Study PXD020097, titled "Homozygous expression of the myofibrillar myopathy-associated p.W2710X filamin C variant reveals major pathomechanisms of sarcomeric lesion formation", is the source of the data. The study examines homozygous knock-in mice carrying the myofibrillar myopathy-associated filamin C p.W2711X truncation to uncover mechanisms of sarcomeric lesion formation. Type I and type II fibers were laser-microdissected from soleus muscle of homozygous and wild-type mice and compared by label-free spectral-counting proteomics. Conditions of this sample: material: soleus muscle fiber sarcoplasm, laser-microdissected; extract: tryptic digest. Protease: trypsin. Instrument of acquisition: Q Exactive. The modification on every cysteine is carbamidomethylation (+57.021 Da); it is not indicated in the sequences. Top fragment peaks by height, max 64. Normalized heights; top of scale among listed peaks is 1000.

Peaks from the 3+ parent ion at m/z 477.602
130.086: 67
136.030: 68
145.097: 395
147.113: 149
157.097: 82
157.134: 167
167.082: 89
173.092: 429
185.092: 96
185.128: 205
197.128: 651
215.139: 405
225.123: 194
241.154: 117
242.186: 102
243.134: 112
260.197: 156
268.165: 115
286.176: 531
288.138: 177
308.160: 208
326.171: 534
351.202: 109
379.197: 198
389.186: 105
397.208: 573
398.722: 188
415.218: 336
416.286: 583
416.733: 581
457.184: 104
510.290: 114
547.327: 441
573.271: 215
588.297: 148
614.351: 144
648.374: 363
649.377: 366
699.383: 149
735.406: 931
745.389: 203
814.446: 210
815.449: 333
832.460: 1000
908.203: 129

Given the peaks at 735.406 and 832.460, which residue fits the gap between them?
Delta = 97.054; match: proline (P) (residue mass 97.053).

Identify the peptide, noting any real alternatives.
1. EITALAPSTMK[+27.9949]IK (high, 90%)

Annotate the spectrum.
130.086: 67 y1-NH3
136.030: 68 n/a
145.097: 395 int. TA-CO
147.113: 149 y1
157.097: 82 int. PS-CO
157.134: 167 int. AL-CO
167.082: 89 int. PS-H2O
173.092: 429 int. TA
185.092: 96 int. PS
185.128: 205 int. AL
197.128: 651 n/a
215.139: 405 a2
225.123: 194 b2-H2O
241.154: 117 n/a
242.186: 102 y2-H2O
243.134: 112 b2
260.197: 156 y2
268.165: 115 int. ITA-H2O
286.176: 531 int. ITA
288.138: 177 int. MK[+27.9949]
308.160: 208 n/a
326.171: 534 b3-H2O
351.202: 109 n/a
379.197: 198 n/a
389.186: 105 int. TMK[+27.9949]
397.208: 573 b4-H2O
398.722: 188 n/a
415.218: 336 b4
416.286: 583 y3
416.733: 581 y7++
457.184: 104 n/a
510.290: 114 b5-H2O
547.327: 441 y4
573.271: 215 int. PSTMK[+27.9949]
588.297: 148 n/a
614.351: 144 n/a
648.374: 363 y5
649.377: 366 n/a
699.383: 149 n/a
735.406: 931 y6
745.389: 203 n/a
814.446: 210 y7-H2O
815.449: 333 n/a
832.460: 1000 y7
908.203: 129 n/a

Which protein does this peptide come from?
Actin, cytoplasmic 2 (Actg1, P63260), residues 316 to 328; the same sequence is also encoded elsewhere (other genes: 5).

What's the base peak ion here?
m/z 832.460 is identified as y7, representing the last 7 residues (PSTMKIK), charge 1+.

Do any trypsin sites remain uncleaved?
No, none.

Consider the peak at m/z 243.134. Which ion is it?
Peak m/z 243.134 -> b2: the first 2 residues (EI), charge 1+.